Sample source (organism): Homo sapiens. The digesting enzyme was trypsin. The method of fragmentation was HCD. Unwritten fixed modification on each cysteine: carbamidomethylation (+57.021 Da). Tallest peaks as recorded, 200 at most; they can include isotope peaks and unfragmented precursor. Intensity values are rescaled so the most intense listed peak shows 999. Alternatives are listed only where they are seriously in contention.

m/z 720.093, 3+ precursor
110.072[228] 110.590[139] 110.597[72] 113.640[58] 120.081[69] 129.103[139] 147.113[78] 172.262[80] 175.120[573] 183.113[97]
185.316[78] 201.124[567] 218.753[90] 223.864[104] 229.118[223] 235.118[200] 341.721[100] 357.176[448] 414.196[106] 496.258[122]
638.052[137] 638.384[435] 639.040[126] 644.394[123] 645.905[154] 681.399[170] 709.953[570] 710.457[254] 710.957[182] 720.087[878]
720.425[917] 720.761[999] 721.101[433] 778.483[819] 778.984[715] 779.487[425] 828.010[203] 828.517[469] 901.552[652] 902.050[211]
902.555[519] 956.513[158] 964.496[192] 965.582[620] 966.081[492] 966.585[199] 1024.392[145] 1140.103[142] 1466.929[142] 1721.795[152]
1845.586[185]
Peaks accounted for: 175.120 is y1; 645.905 is y11++; 709.953 is y12++; 778.483 is y13++; 828.010 is y14++; 901.552 is y15++; 965.582 is y16++; 229.118 is b2; 357.176 is b3; 201.124 is a2; 110.072 is H immonium; 120.081 is F immonium; 710.457 is y12++ iso1; 710.957 is y12++ iso2; 778.984 is y13++ iso1; 779.487 is y13++ iso2; 902.050 is y15++ iso1; 966.081 is y16++ iso1; 966.585 is y16++ iso2
Best hit: VEQFVHKVVRDILLIGHR (highly likely, 90%)
PTMs: none; Elemental formula: C99H164N30O24; Share of listed intensity explained: 49%; Backbone bonds with an ion: 7 of 17; Organism: Homo sapiens; Precursor neutral mass: 2157.257 Da